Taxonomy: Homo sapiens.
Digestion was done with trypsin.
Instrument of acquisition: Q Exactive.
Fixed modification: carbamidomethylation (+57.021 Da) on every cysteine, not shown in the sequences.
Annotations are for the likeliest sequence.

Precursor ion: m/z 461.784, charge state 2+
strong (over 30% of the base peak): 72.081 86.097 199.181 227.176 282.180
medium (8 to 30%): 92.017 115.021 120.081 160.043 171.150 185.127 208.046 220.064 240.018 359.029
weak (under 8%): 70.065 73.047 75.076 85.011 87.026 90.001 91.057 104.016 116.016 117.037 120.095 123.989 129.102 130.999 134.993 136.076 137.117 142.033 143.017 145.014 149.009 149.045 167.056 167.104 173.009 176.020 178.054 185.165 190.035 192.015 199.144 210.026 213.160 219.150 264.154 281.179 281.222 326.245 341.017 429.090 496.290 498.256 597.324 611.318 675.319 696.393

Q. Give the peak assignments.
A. 70.065 immonium P; 72.081 immonium V; 86.097 immonium L/I; 171.150 VV-CO internal; 185.127 y1; 185.165 LV-CO internal; 199.144 VV internal; 199.181 a2; 213.160 LV internal; 227.176 b2; 282.180 y2; 326.245 b3; 498.256 y4; 597.324 y5; 696.393 y6

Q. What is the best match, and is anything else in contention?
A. {"LLVVTDPR(+10)": "95%"}